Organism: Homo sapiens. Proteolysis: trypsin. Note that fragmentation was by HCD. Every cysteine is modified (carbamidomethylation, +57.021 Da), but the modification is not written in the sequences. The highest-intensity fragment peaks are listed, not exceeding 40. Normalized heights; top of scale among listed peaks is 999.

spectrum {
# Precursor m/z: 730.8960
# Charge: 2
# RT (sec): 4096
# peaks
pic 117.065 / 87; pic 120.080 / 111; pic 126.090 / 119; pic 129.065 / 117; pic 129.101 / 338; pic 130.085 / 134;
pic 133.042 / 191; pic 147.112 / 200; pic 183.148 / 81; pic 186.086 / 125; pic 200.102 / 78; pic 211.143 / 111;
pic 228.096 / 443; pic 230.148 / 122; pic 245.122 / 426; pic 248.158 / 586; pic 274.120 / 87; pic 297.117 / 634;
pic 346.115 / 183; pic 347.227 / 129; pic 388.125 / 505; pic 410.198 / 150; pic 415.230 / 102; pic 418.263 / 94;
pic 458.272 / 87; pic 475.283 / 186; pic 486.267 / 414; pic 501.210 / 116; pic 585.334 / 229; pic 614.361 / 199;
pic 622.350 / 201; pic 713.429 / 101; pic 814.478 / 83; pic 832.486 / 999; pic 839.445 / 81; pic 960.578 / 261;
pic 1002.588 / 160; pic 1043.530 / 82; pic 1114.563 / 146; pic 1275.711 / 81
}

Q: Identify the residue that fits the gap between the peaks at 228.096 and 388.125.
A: Gap 160.029: cysteine (C) with carbamidomethylation, residue mass 160.031.

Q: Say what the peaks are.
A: [(147.11, "y1"), (248.16, "y2"), (347.23, "y3"), (418.26, "y4"), (475.28, "y5"), (622.35, "y6"), (832.49, "y8"), (960.58, "y9"), (228.10, "b2"), (388.13, "b3"), (501.21, "b4"), (839.45, "b7"), (1043.53, "b9"), (1114.56, "b10"), (129.10, "y1-H2O"), (130.09, "y1-NH3"), (230.15, "y2-H2O"), (814.48, "y8-H2O"), (200.10, "a2"), (129.07, "GA internal"), (183.15, "PL-CO internal"), (211.14, "PL internal"), (274.12, "CI internal"), (415.23, "PLFG internal"), (486.27, "PLFGA internal"), (585.33, "PLFGAV internal"), (120.08, "imm. F"), (133.04, "imm. C(cam)")]

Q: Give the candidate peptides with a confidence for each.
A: {"[+42.0106]-GQCIKPLFGAVTK": "strong"}

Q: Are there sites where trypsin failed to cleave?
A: No missed cleavages.

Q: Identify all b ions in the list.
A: b2, b3, b4, b7, b9 and b10.